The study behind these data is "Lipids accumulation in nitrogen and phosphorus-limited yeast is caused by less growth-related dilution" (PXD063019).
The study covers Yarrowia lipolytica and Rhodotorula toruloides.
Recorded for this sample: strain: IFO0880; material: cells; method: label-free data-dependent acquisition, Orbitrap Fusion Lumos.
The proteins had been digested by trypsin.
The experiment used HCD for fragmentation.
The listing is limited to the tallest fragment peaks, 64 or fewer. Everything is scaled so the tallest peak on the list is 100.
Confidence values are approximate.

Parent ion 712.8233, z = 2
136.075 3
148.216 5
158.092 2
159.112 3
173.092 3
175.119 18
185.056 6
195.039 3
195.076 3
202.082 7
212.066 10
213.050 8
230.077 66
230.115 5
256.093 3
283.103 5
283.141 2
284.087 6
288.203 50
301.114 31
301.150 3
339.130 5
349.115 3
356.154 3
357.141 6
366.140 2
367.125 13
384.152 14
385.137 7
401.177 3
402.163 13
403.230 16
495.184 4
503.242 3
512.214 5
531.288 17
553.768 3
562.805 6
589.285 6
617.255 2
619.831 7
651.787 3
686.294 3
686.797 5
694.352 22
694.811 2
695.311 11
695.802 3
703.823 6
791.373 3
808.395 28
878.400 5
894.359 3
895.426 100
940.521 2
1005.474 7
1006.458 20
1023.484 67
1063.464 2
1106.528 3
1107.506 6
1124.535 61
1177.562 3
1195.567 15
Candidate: DNATQSNYQDIR, probability 99%
Mass error: -0.5 ppm
Explained intensity: 86%
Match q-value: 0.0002
Ion assignments: 895.426 (y7), 1023.484 (y8), 230.077 (b2), 1124.535 (y9), 288.203 (y2), 301.114 (b3), 808.395 (y6), 694.352 (y5), 1006.458 (y8-NH3), 175.119 (y1), 531.288 (y4), 403.230 (y3), 1195.567 (y10), 384.152 (b4-H2O), 402.163 (b4), 212.066 (b2-H2O), 213.050 (b2-NH3), 385.137 (b4-NH3), 202.082 (a2), 1005.474 (y8-H2O), 284.087 (b3-NH3), 703.823 (prec-H2O²⁺), 589.285 (y10-H2O²⁺), 1107.506 (y9-NH3), 283.103 (b3-H2O), 230.115 (int(TQ)), 512.214 (b5-H2O), 878.400 (y7-NH3), 553.768 (y9-H2O²⁺), 136.075 (Y immonium), 1106.528 (y9-H2O), 173.092 (int(AT)), 894.359 (b8), 503.242 (y8-H2O²⁺), 791.373 (y6-NH3), 301.150 (int(ATQ)), 1177.562 (y10-H2O), 283.141 (int(ATQ-H2O)), 158.092 (y1-NH3), 617.255 (b6)